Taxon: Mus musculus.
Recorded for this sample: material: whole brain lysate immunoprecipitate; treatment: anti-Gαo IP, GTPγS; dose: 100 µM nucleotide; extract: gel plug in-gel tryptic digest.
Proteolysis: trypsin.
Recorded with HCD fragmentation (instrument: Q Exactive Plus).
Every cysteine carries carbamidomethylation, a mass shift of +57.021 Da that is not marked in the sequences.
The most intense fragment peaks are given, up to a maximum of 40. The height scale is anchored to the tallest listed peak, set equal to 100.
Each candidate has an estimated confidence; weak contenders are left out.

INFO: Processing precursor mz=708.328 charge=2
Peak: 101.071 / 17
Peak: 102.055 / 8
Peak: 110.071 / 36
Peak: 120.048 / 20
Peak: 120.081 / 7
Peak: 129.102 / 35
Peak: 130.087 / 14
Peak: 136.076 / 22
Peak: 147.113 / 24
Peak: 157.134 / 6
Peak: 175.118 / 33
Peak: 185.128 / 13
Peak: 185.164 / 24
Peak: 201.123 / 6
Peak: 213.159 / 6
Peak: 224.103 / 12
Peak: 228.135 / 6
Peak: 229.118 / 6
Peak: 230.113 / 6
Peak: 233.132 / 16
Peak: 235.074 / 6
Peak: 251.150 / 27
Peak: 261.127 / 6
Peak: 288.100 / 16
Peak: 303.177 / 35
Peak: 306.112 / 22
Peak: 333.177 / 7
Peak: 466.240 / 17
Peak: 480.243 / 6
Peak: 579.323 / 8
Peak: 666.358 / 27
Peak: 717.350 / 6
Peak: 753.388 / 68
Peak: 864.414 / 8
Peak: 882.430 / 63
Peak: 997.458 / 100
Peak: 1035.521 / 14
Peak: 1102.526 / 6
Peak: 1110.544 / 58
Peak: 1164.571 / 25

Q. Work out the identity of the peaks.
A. 102.055 = Imm-E; 136.076 = Imm-Y; 175.118 = y1; 201.123 = internal SL; 229.118 = internal LD; 233.132 = internal M(+15.99)L-CO; 235.074 = internal SM(+15.99); 261.127 = internal M(+15.99)L; 288.100 = b3-H2O; 303.177 = y3; 306.112 = b3; 466.240 = y4; 579.323 = y5; 666.358 = y6; 753.388 = y7; 864.414 = y8-H2O; 882.430 = y8; 997.458 = y9; 1110.544 = y10

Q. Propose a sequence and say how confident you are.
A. ASM(+15.99)LDESSLYGAR, probability 99%